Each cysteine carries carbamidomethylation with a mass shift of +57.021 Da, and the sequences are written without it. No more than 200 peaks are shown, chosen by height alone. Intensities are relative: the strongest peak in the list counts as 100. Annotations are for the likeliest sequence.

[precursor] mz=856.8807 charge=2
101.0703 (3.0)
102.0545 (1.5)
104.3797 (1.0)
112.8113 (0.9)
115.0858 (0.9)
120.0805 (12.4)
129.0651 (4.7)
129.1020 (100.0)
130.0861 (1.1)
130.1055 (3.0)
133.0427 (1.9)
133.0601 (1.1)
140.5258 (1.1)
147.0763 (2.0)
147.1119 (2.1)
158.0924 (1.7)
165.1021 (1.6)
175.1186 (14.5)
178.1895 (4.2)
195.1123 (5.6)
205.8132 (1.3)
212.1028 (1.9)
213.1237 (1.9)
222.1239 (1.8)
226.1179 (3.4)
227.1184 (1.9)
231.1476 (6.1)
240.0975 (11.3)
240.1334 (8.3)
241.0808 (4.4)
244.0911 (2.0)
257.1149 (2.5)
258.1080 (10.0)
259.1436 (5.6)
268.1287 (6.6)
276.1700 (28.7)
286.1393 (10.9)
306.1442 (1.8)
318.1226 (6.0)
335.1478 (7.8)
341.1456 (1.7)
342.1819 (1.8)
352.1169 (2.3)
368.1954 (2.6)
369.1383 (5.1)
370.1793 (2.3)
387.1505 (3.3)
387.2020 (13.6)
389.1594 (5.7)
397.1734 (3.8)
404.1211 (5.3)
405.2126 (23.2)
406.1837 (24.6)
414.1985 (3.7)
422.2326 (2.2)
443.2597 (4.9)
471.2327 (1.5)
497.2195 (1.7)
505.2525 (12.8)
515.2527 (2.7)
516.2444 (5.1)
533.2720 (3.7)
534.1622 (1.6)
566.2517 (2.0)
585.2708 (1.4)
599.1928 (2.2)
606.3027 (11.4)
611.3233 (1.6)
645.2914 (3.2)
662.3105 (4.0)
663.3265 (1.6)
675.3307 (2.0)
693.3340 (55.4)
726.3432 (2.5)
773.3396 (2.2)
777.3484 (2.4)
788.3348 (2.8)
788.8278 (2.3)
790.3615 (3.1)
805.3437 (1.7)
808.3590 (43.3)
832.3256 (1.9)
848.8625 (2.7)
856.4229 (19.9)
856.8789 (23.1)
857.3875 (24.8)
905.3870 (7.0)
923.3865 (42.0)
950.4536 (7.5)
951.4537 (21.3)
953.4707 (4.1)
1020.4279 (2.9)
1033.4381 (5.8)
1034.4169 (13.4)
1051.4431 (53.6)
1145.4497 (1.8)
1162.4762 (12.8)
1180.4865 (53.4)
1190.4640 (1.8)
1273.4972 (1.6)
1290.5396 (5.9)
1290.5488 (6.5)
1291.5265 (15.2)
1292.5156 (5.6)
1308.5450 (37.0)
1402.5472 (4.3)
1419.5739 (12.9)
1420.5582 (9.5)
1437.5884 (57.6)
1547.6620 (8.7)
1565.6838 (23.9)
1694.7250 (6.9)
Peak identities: 101.0703 [imm. Q]; 102.0545 [imm. E]; 120.0805 [imm. F]; 133.0427 [imm. C(cam)]; 158.0924 [y1-NH3]; 175.1186 [y1]; 240.0975 [internal EQ-H2O]; 244.0911 [internal QD]; 258.1080 [internal EQ]; 259.1436 [b2-NH3]; 276.1700 [b2]; 318.1226 [y2-NH3]; 335.1478 [y2]; 369.1383 [internal EQE-H2O]; 387.1505 [internal EQE]; 387.2020 [b3-H2O]; 389.1594 [y3-NH3]; 405.2126 [b3]; 406.1837 [y3]; 505.2525 [y4]; 516.2444 [b4-NH3]; 533.2720 [b4]; 606.3027 [y5]; 645.2914 [b5-NH3]; 662.3105 [b5]; 693.3340 [y6]; 773.3396 [b6-NH3]; 808.3590 [y7]; 856.8789 [parent^2+]; 857.3875 [parent^2+ M+1]; 923.3865 [y8]; 1020.4279 [b8]; 1033.4381 [y9-H2O]; 1034.4169 [y9-NH3]; 1051.4431 [y9]; 1162.4762 [y10-H2O]; 1180.4865 [y10]; 1290.5396 [y11-H2O]; 1290.5488 [b11-NH3]; 1291.5265 [y11-NH3]; 1308.5450 [y11]; 1419.5739 [y12-H2O]; 1420.5582 [y12-NH3]; 1437.5884 [y12]; 1547.6620 [y13-H2O]; 1565.6838 [y13]
Likeliest peptide: FKEQEQDDSTVACR [99%]
Modifications: only the fixed ones | Mass error: -0.2 ppm | Bond coverage: 13 of 13 | Observed mass: 1711.747 Da

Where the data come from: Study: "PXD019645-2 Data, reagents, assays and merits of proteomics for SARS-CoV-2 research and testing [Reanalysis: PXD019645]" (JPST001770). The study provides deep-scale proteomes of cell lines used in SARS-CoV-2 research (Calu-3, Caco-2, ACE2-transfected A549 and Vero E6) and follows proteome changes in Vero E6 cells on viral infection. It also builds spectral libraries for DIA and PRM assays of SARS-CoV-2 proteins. Peptides were produced with trypsin as the protease. Acquisition instrument: Orbitrap Fusion Lumos.